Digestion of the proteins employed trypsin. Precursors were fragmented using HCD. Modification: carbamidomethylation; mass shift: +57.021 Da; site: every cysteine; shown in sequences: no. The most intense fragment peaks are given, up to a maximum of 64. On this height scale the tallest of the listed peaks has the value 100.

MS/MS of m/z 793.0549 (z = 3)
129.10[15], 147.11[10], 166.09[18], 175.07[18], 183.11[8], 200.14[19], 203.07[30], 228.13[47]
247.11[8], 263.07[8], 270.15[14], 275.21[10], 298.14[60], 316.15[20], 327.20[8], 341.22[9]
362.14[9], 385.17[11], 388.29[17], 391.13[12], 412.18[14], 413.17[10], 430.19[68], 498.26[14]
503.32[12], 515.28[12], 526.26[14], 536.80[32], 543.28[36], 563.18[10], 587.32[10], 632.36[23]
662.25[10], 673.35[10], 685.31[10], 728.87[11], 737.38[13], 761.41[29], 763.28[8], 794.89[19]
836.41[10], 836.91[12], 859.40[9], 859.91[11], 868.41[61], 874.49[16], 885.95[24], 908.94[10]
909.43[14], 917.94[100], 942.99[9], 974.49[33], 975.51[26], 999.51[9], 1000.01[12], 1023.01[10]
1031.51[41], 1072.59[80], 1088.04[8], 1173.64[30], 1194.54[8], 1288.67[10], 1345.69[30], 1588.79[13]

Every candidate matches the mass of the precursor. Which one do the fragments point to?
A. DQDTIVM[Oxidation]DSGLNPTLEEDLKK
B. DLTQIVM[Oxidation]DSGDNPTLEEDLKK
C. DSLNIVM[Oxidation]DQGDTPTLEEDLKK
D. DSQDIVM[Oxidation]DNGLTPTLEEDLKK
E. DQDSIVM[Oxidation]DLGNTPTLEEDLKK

The answer is DSLNIVM[Oxidation]DQGDTPTLEEDLKK, option C.

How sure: 99%
Fragment assignments:
  129.10 y1-H2O
  147.11 y1
  175.07 a2
  200.14 int(LN-CO)
  203.07 b2
  228.13 int(LN)
  247.11 int(VM[Oxidation])
  263.07 int(M[Oxidation]D)
  275.21 y2
  298.14 b3-H2O
  316.15 b3
  327.20 int(NIV)
  341.22 int(LNI)
  362.14 int(VM[Oxidation]D)
  388.29 y3
  391.13 int(M[Oxidation]DQ)
  412.18 b4-H2O
  413.17 b4-NH3
  430.19 b4
  503.32 y4
  515.28 a5
  526.26 b5-NH3
  536.80 y9++
  543.28 b5
  587.32 y10++
  632.36 y5
  673.35 y12++
  685.31 int(PTLEED)
  728.87 y13-NH3++
  737.38 y13++
  761.41 y6
  794.89 y14++
  836.41 y15-CH4SO++
  836.91 y15-CH4SO++ isotope
  859.40 y15-H2O++
  859.91 y15-H2O++ isotope
  868.41 y15++
  874.49 y7
  885.95 y16-CH4SO++
  908.94 y16-H2O++
  909.43 y16-NH3++
  917.94 y16++
  974.49 y17++
  999.51 y18-CH4SO++
  1000.01 y18-CH4SO++ isotope
  1031.51 y18++
  1072.59 y9
  1088.04 y19++
  1173.64 y10
  1288.67 y11
  1345.69 y12
  1588.79 y14